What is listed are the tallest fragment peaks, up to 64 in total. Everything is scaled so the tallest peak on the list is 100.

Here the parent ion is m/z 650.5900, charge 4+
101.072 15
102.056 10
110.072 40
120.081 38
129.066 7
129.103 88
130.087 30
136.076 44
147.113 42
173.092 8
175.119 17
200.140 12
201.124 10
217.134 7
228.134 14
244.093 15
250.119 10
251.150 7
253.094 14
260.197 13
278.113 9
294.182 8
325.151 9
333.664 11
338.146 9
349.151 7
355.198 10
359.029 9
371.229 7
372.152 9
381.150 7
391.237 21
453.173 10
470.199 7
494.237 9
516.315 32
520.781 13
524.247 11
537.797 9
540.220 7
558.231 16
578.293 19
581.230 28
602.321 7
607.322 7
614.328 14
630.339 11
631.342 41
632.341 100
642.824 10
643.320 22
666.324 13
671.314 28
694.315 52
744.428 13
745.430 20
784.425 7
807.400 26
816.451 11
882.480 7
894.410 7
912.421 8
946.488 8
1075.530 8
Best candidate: AEHDQLLLNYAKKESDLN[Deamidated]GAQIK
How sure: almost certain, 99%
Modifications: deamidation on N18
Molecular formula: C113H183N31O39
Calculated mass: 2598.3289 Da
Error: +0.7 ppm
Protein: Lamin-B1 (LMNB1, P20700)
Precursor neutral mass: 2598.331 Da
Residues the ladder does not order: A1-H3, L8-K12, S15-D16, G19-Q21
Peak assignments: y1-H2O 129.103; b6 694.315; imm Y 136.076; y1 147.113; y6 631.342; imm H 110.072; y5 516.315; y1-NH3 130.087; b5 581.230; b7 807.400; N[Deamidated]GA internal 244.093; imm Q 101.072; y2 260.197; a6 666.324; y7 744.428; imm E 102.056; b4 453.173; N[Deamidated]GAQ internal 372.152; b3 338.146; HDQL internal 494.237; y10 1075.530; a2 173.092; y9 946.488; NYA internal 349.151; y3-NH3 371.229; HDQ internal 381.150; y11 2+ 602.321

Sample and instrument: Source species: Homo sapiens. The sample: material: peripheral blood mononuclear cells; treatment: inflammatory stimulation plus dexamethasone; extract: nuclear proteins; method: Q Exactive LC-MS/MS. Proteolysis was carried out with trypsin. The experiment used HCD for fragmentation.